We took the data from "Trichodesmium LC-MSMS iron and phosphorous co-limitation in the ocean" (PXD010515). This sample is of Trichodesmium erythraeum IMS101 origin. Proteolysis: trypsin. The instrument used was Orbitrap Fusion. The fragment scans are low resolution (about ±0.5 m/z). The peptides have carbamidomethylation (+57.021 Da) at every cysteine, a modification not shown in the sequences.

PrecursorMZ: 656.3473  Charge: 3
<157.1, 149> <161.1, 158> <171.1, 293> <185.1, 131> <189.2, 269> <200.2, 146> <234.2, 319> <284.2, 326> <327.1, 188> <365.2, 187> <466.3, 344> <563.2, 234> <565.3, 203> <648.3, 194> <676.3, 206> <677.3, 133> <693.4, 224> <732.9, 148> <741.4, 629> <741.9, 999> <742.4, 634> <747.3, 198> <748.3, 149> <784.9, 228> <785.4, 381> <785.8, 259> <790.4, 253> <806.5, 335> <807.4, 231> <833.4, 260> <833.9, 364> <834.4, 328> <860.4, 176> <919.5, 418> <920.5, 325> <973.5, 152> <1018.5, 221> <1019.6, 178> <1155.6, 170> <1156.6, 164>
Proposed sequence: STLPSPNDHVILQVTMSK (0.99)
Modifications: none
Formula: C85H143N23O28S
Calculated monoisotopic mass: 1966.0194 Da
Mass error: +0.4 ppm
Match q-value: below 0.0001
Protein match: Extracellular solute-binding protein, family 3 (Tery_1998, Q113S7)
Observed mass: 1966.020 Da
Order taken from the database: S1-T2, P6-D8, S17-K18
Peak identities:
<157.1, 149>(none) <161.1, 158>(a2) <171.1, 293>(b2-H2O) <185.1, 131>(none) <189.2, 269>(b2) <200.2, 146>(b4++) <234.2, 319>(y2) <284.2, 326>(b3-H2O) <327.1, 188>(none) <365.2, 187>(y3) <466.3, 344>(y4) <563.2, 234>(none) <565.3, 203>(y5) <648.3, 194>(none) <676.3, 206>(y6-NH3) <677.3, 133>(none) <693.4, 224>(y6) <732.9, 148>(none) <741.4, 629>(none) <741.9, 999>(y13++) <742.4, 634>(b14-H2O++) <747.3, 198>(none) <748.3, 149>(none) <784.9, 228>(none) <785.4, 381>(y14++) <785.8, 259>(none) <790.4, 253>(none) <806.5, 335>(y7) <807.4, 231>(none) <833.4, 260>(none) <833.9, 364>(y15++) <834.4, 328>(none) <860.4, 176>(none) <919.5, 418>(y8) <920.5, 325>(none) <973.5, 152>(none) <1018.5, 221>(y9) <1019.6, 178>(y9 isotope) <1155.6, 170>(y10) <1156.6, 164>(none)